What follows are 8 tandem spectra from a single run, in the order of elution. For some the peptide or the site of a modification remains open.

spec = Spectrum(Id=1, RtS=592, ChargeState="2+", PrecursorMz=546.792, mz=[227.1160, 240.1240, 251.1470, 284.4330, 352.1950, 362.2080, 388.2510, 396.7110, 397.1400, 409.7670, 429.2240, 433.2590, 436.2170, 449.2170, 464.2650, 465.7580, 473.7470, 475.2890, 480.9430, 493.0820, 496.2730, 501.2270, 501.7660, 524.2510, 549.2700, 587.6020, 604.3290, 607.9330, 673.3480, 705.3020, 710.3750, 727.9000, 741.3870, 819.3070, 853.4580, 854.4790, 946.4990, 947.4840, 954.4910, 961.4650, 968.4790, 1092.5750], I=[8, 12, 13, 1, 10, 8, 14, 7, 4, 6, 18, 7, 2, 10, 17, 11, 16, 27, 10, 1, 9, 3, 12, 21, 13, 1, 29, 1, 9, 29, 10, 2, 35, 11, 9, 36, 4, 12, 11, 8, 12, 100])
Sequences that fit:
1. THIHESLGAK, 0.99
PTMs: none
Source protein: Aminomethyltransferase (gcvT, A0A1M7BDJ6)
Protein positions: 7-16
Residues the ladder does not order: L7-A9
Fragment matches:
m/z 352.1950: b3
m/z 388.2510: y4
m/z 429.2240: b8-18^2
m/z 473.7470: b9^2
m/z 475.2890: y5
m/z 496.2730: y9^2
m/z 604.3290: y6
m/z 741.3870: y7
m/z 854.4790: y8
m/z 1092.5750: parent

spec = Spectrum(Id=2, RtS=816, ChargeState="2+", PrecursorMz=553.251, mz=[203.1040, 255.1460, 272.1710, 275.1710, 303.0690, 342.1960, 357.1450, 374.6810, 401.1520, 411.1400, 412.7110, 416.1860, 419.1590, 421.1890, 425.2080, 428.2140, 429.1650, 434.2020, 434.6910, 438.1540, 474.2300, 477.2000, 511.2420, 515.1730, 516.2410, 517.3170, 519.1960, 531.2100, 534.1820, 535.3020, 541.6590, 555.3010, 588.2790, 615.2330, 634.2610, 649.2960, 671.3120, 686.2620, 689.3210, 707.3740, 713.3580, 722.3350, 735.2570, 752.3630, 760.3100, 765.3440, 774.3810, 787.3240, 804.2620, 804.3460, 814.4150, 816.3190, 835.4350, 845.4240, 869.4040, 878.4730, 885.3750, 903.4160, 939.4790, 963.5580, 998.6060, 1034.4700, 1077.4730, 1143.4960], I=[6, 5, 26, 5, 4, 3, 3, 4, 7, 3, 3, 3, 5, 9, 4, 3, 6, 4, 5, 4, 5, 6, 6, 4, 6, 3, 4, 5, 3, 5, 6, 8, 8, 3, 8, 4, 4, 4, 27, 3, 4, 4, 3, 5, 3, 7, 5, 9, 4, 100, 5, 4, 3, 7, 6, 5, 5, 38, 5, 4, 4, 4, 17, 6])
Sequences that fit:
1. AMVDTNSDPR, 0.99
PTMs: none
Source protein: Small ribosomal subunit protein uS2 (rpsB, A5FJG9)
Protein positions: 186-195
Residues the ladder does not order: S7-D8, P9-R10
Fragment matches:
m/z 255.1460: y2-17
m/z 272.1710: y2
m/z 474.2300: y4
m/z 588.2790: y5
m/z 671.3120: y6-18
m/z 689.3210: y6
m/z 787.3240: y7-17
m/z 804.3460: y7
m/z 816.3190: b8-18
m/z 903.4160: y8
m/z 1034.4700: y9

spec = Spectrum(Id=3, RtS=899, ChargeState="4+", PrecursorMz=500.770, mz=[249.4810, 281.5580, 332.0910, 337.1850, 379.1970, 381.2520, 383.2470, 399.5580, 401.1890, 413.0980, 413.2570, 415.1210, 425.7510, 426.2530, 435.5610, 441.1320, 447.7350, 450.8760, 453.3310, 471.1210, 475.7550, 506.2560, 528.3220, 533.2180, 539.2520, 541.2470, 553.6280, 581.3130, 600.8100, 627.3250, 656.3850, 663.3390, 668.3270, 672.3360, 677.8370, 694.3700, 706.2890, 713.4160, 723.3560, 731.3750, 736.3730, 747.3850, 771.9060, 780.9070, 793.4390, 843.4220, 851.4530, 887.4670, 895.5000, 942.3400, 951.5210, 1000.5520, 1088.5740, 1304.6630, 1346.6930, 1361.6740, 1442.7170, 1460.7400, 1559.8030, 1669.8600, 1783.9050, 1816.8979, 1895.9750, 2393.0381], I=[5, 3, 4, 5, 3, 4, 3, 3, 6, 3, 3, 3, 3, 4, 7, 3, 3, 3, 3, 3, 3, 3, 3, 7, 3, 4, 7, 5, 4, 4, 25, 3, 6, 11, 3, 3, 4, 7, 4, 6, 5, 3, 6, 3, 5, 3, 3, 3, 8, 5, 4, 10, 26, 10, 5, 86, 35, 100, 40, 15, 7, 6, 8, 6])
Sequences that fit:
1. NLNVVVGSEHTH[Carbamidomethyl]GAQKPR, 0.30
2. NLNVVVGSEH[Carbamidomethyl]THGAQKPR, 0.25
3. NLNVVVGSEHTHGAQK[Carbamidomethyl]PR, 0.05
4. something else, 0.40
The site of the modification is ambiguous.
Fragment matches under the best match:
m/z 383.2470: y3-17
m/z 435.5610: y11^3
m/z 528.3220: y4
m/z 553.6280: y15^3
m/z 656.3850: y6
m/z 672.3360: y12-18^2
m/z 771.9060: y14-17^2
m/z 951.5210: y8
m/z 1088.5740: y9
m/z 1304.6630: y11
m/z 1361.6740: y12
m/z 1442.7170: y13-18
m/z 1460.7400: y13
m/z 1559.8030: y14

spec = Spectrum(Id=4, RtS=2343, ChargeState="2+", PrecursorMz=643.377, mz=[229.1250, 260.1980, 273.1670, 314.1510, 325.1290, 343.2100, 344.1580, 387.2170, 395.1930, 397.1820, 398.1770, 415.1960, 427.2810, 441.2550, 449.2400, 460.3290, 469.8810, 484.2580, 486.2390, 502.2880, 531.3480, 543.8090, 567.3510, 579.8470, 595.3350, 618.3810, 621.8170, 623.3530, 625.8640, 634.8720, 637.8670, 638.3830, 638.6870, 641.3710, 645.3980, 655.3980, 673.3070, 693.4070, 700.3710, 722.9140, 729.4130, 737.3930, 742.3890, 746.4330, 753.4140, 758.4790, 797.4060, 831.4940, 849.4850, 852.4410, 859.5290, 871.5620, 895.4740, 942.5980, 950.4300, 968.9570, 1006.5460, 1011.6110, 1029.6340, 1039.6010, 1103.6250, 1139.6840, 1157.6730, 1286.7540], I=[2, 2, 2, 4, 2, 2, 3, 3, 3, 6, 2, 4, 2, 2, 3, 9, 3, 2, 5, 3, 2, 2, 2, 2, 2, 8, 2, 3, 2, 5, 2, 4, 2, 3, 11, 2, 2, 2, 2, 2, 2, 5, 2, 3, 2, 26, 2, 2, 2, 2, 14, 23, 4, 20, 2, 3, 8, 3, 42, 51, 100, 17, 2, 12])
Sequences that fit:
1. [Carbamidomethyl]-AQSALLNASILK, 0.70
2. something else, 0.30
Fragment matches:
m/z 260.1980: y2
m/z 344.1580: b3
m/z 397.1820: b4-18
m/z 415.1960: b4
m/z 427.2810: y8-18^2
m/z 531.3480: y5
m/z 623.3530: b6-18
m/z 634.8720: parent-17^2
m/z 641.3710: b6
m/z 645.3980: y6
m/z 737.3930: b7-18
m/z 758.4790: y7
m/z 871.5620: y8
m/z 895.4740: b9-18
m/z 942.5980: y9
m/z 1011.6110: y10-18
m/z 1029.6340: y10
m/z 1139.6840: y11-18

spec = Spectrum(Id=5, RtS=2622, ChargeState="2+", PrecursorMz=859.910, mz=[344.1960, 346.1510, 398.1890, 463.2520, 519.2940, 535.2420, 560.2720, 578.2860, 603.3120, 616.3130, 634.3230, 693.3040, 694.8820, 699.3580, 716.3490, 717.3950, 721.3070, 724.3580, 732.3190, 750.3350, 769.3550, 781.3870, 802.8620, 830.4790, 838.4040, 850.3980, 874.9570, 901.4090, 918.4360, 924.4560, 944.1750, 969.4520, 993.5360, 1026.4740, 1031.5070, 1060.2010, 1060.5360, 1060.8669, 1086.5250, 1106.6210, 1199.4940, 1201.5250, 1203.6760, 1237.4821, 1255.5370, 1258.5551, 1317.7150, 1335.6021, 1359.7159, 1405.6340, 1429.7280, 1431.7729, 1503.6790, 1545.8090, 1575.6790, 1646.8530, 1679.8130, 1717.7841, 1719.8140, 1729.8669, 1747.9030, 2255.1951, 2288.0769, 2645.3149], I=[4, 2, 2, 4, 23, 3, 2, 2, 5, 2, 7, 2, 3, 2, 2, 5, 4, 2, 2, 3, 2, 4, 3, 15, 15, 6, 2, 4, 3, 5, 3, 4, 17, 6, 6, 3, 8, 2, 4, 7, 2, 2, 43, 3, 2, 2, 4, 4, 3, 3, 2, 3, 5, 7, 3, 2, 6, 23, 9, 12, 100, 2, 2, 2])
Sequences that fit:
1. ITFTDNGMGFDPQFK via the M+1 peak, 0.90
PTMs: none
Residues the ladder does not order: F3-T4, P12-K15
Fragment matches:
m/z 344.1960: b3-18
m/z 463.2520: b4
m/z 519.2940: y4
m/z 560.2720: b5-18
m/z 578.2860: b5
m/z 616.3130: y5-18
m/z 634.3230: y5
m/z 732.3190: b7-17
m/z 781.3870: y6
m/z 802.8620: y14^2
m/z 838.4040: y7
m/z 850.3980: parent-18^2
m/z 969.4520: y8
m/z 1026.4740: y9
m/z 1199.4940: b11
m/z 1255.5370: y11
m/z 1503.6790: y13
m/z 1717.7841: parent

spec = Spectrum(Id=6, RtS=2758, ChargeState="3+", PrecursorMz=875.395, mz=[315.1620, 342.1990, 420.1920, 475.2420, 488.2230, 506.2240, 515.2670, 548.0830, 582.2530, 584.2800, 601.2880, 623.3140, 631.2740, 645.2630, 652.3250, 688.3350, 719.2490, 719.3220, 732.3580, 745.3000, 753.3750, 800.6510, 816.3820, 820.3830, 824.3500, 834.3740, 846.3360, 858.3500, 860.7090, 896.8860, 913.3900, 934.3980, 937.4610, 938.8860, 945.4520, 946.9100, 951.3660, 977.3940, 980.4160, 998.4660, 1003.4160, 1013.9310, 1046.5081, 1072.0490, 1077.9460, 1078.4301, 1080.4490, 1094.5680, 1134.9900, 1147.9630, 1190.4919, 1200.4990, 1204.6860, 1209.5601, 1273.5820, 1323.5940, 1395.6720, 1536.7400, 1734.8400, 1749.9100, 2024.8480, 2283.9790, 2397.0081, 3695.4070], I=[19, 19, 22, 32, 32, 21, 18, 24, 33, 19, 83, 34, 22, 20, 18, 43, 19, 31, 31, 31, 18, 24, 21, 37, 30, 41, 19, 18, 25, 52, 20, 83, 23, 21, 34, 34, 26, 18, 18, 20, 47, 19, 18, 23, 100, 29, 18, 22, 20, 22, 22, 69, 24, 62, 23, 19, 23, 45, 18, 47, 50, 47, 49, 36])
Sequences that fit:
1. ILNEMMTYADTMYINTN[Deamidated]EHYR, 0.15
2. ILN[Deamidated]EMMTYADTMYINTNEHYR, 0.10
3. something else, 0.75
The site of the modification is ambiguous.
Fragment matches under the best match:
m/z 475.2420: y3
m/z 584.2800: b5-17
m/z 719.3220: y5
m/z 934.3980: y7
m/z 946.9100: y15^2
m/z 1003.4160: y16-18^2
m/z 1077.9460: y17^2
m/z 1134.9900: b19-18^2
m/z 1190.4919: y19-18^2
m/z 1323.5940: y10-18
m/z 2283.9790: y18

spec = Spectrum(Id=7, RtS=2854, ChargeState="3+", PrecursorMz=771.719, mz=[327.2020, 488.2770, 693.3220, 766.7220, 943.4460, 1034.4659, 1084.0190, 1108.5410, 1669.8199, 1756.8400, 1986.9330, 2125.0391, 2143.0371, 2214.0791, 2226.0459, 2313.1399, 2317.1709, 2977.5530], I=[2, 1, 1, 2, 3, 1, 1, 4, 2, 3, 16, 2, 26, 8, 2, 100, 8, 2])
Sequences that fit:
1. VAGVTESSFQLIDNINVGGQVK with a calcium ion in place of two protons (+37.947 Da) (unlocalised), 0.40
2. something else, 0.60
Fragment matches:
m/z 327.2020: b4
m/z 488.2770: y5
m/z 943.4460: y17^2
m/z 1669.8199: y15
m/z 1756.8400: y16
m/z 1986.9330: y18
m/z 2125.0391: y20-18
m/z 2143.0371: y20
m/z 2214.0791: y21
m/z 2313.1399: parent

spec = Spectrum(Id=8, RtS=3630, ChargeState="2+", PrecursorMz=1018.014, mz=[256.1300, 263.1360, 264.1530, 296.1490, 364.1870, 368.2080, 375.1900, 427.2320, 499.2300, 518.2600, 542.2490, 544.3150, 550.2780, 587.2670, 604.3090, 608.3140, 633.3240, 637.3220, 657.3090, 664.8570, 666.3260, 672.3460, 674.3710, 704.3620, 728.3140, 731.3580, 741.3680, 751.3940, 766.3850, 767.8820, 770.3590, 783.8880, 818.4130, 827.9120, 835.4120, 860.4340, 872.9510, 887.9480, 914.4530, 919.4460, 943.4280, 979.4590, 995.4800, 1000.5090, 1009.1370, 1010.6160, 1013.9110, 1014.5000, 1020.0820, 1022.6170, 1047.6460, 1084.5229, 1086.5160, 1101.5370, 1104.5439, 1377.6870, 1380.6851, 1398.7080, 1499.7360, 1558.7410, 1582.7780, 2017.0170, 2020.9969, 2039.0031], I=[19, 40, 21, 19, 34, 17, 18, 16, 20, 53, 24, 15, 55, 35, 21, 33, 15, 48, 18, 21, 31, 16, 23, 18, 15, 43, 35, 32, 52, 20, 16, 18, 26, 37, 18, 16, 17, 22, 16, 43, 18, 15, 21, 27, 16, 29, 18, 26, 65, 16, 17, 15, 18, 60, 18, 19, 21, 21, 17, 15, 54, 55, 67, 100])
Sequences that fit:
1. FFALEGTFTSPTVTTATPF, 0.90
PTMs: none
Source protein: Copper-binding protein MbnP-like domain-containing protein (SAMN05444388_102587, A0A1M5JL08)
Protein positions: 159-177
Residues the ladder does not order: F1-E5, G6-T7, F8-T9, P11-V13, T15-A16, P18-F19
Fragment matches:
m/z 263.1360: y2
m/z 364.1870: y3
m/z 375.1900: TTAT internal
m/z 518.2600: y5-18
m/z 608.3140: b5
m/z 637.3220: y6
m/z 766.3850: b7
m/z 1014.5000: b9
m/z 1101.5370: b10
m/z 1104.5439: y11-18
m/z 1380.6851: b13-18
m/z 1398.7080: b13
m/z 1499.7360: b14
m/z 1582.7780: b15-18

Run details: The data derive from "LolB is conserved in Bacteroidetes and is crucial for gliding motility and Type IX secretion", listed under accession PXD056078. The biological source of the sample is Flavobacterium johnsoniae. Outer membrane fractions of Flavobacterium johnsoniae wild type and lolA1 or lolB1 deletion strains grown in rich CYE medium were compared by label-free proteomics. The aim was to see which outer membrane proteins and lipoproteins, especially gliding and Type IX secretion components, depend on LolA1 and LolB1. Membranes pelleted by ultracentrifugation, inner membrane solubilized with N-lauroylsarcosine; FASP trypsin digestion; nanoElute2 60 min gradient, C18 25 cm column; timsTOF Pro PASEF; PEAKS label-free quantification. For digestion, trypsin was used. These spectra were measured on timsTOF Pro.